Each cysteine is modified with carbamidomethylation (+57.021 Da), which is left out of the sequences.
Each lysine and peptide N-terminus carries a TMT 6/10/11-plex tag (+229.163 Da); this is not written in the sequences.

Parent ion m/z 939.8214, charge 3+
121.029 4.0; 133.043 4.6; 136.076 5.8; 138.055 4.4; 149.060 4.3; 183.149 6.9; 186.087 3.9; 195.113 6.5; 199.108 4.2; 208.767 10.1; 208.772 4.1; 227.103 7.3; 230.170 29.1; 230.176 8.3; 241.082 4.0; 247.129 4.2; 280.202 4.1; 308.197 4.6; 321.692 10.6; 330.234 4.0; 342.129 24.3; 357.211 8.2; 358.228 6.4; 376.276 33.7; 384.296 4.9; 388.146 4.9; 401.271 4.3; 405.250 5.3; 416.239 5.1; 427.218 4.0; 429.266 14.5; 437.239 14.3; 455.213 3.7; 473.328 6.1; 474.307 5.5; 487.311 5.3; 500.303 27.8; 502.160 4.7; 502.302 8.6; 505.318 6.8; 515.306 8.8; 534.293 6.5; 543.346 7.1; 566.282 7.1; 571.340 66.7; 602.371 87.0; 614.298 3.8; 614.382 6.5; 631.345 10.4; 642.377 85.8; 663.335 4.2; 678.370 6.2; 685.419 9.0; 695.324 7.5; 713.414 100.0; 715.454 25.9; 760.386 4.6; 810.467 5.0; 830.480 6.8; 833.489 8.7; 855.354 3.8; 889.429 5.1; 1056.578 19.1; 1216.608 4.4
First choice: GAAAAAAPPPPIEEECPEDLPEK (prob. 0.99)
Elemental formula: C118[13C]8H199N27[15N]2O41S
Calculated mass: 2816.4308 Da
Matched intensity: 81%
Cleavages seen: 14 of 22
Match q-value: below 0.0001
Source protein: Retrotransposon-derived protein PEG10 (PEG10, Q86TG7)
Position in protein: 63-85
Protein's organism: Homo sapiens
Stretches of unproven order: G1-A2, P9-E15, P17-E18
Fragment assignments:
133.043	Imm-C(cam)
195.113	internal PP
199.108	internal PE-CO
227.103	internal PE
230.170	tag ion
308.197	internal PPI
330.234	a2
342.129	internal PED
358.228	b2
376.276	y1
401.271	a3
405.250	internal PPPI
429.266	b3
437.239	internal PPIE
455.213	internal PEDL
487.311	y2-H2O
500.303	b4
502.160	internal CPED
502.302	internal PPPPI
505.318	y2
534.293	internal PPPIE
543.346	a5
566.282	internal PPIEE
571.340	b5
602.371	y3
614.382	a6
631.345	internal PPPPIE
642.377	b6
663.335	internal PPPIEE
685.419	a7
695.324	internal PPIEEE
713.414	b7
715.454	y4
810.467	b8
830.480	y5
1056.578	y7
1216.608	y8

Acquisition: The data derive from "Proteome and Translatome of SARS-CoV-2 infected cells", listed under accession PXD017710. Sample species: Homo sapiens. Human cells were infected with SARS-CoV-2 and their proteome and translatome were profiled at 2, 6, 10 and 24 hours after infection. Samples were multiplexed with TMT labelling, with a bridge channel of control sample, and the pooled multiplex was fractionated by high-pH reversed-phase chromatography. Experimental condition: run type: fraction series; material: cells; fraction: 2. Proteins were cut into peptides with trypsin. Instrument: Q Exactive HF, HCD.